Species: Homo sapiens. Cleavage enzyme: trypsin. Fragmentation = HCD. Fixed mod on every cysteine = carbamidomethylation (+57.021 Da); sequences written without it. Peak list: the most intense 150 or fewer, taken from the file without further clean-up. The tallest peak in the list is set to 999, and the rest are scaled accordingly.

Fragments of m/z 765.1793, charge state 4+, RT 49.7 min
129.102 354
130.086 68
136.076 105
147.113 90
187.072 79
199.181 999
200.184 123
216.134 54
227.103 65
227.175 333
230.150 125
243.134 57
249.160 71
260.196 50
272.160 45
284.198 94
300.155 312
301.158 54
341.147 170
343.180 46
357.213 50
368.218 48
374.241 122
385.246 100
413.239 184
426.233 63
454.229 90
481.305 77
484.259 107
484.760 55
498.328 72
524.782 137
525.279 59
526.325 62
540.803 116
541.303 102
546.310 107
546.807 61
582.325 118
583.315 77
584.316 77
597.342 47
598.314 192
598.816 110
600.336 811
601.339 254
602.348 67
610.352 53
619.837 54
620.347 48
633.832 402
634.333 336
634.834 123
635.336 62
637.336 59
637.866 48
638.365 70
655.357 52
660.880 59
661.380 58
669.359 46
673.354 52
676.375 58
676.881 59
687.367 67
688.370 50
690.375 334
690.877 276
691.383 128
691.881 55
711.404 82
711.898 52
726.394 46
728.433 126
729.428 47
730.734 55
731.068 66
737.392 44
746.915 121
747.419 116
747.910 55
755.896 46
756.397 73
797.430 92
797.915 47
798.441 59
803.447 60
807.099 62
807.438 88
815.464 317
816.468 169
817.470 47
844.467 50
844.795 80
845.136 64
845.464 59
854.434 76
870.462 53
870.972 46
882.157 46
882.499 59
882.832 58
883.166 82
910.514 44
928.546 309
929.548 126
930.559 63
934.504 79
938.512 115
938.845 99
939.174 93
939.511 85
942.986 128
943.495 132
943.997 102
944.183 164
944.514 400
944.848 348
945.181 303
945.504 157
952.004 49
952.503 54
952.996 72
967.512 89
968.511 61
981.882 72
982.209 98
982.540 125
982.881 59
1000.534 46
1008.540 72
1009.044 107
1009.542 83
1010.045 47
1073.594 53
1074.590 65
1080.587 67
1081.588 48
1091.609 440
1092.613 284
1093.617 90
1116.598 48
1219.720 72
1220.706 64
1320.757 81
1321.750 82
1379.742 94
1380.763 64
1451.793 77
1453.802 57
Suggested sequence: LLGELILDRHNFAIMTKYISKPENLK with an M+1 precursor (very likely)
Molecular formula: C140H230N36O38S
Calculated mass: 3055.6892 Da
Explained intensity: 63%
Bonds covered: 20 of 25
Protein: Calcium-binding protein 39-like (CAB39L, Q9H9S4)
Organism: Homo sapiens
Stretches of unproven order: I6-D8, R9-N11, P22-E23
Fragment matches: 147.113 y_1 | 260.196 y_2 | 374.241 y_3 | 600.336 y_5 | 728.433 y_6 | 815.464 y_7 | 928.546 y_8 | 1091.609 y_9 | 546.310 y_9^2+ | 610.352 y_10^2+ | 1320.757 y_11 | 660.880 y_11^2+ | 1451.793 y_12 | 726.394 y_12^2+ | 730.734 y_18^3+ | 844.467 y_21^3+ | 882.157 y_22^3+ | 944.183 y_24^3+ | 981.882 y_25^3+ | 227.175 b_2 | 284.198 b_3 | 413.239 b_4 | 526.325 b_5 | 637.866 b_11^2+ | 711.404 b_12^2+ | 746.915 b_13^2+ | 129.102 y_1-18 | 130.086 y_1-17 | 357.213 y_3-17 | 582.325 y_5-18 | 583.315 y_5-17 | 1073.594 y_9-18 | 1074.590 y_9-17 | 1008.540 y_17-18^2+ | 1009.044 y_17-17^2+ | 199.181 a_2 | 385.246 a_4 | 498.328 a_5 | 187.072 internal GE | 216.134 internal SK | 227.103 internal PE | 230.150 internal TK | 243.134 internal EL | 300.155 internal LGE | 341.147 internal PEN | 454.229 internal PENL | 136.076 Imm-Y | 200.184 a_2 13C | 301.158 internal LGE 13C | 546.807 y_9^2+ 13C | 584.316 y_5-17 13C | 601.339 y_5 13C | 638.365 b_11^2+ 13C | 661.380 y_11^2+ 13C | 731.068 y_18^3+ 13C | 747.419 b_13^2+ 13C | 816.468 y_7 13C | 817.470 y_7 13C2 | 844.795 y_21^3+ 13C | 845.136 y_21^3+ 13C2 | 845.464 y_21^3+ 13C3 | 882.499 y_22^3+ 13C | 882.832 y_22^3+ 13C2 | 883.166 y_22^3+ 13C3 | 929.548 y_8 13C | 930.559 y_8 13C2 | 944.514 y_24^3+ 13C | 944.848 y_24^3+ 13C2 | 945.181 y_24^3+ 13C3 | 982.209 y_25^3+ 13C | 982.540 y_25^3+ 13C2 | 982.881 y_25^3+ 13C3 | 1009.542 y_17-17^2+ 13C | 1010.045 y_17-17^2+ 13C2 | 1092.613 y_9 13C | 1093.617 y_9 13C2 | 1321.750 y_11 13C